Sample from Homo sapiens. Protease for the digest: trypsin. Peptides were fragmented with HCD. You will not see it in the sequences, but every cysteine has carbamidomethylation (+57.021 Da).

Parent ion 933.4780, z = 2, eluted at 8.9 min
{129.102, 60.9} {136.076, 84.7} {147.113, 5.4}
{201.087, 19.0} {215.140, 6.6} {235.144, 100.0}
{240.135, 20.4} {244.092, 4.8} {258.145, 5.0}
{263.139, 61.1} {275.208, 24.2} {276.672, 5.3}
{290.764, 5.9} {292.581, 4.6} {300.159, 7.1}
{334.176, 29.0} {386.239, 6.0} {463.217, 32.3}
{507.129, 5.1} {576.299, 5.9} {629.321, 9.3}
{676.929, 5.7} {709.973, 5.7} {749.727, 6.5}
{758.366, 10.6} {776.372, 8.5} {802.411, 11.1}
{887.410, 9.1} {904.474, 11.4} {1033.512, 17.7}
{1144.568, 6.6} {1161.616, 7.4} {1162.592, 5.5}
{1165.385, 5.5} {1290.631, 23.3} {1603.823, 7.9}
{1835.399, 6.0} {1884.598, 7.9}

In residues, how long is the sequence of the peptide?
Its length is 15 residues.

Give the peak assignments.
y1+ +K 147.113
y2+ +K 275.208
y6+ 776.372
y7+ +K 904.474
y8+ +E 1033.512
y9+ +K 1161.616
y10+ +E 1290.631
y13+ +AEI 1603.823
y13++ 802.411
b2+ +YV 263.139
b3+ +A 334.176
b4+ +E 463.217
b5+ +I 576.299
y1-H2O+ 129.102
y3-H2O+ 386.239
y5-H2O+ 629.321
y6-H2O+ 758.366
y9-NH3+ 1144.568
a2+ 235.144
AE internal 201.087
EK-H2O internal 240.135
EN internal 244.092
EK internal 258.145
immonium Y 136.076

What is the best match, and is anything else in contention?
YVAEIEKEKEENEKK (prob. 99%)

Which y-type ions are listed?
y1, y2, y6, y7, y8, y9, y10 and y13.

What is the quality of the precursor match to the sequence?
Error -0.2 ppm vs. calculated m/z 933.4782.

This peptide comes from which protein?
Proteasome subunit alpha type-7 (PSMA7, O14818), residues 228 to 242.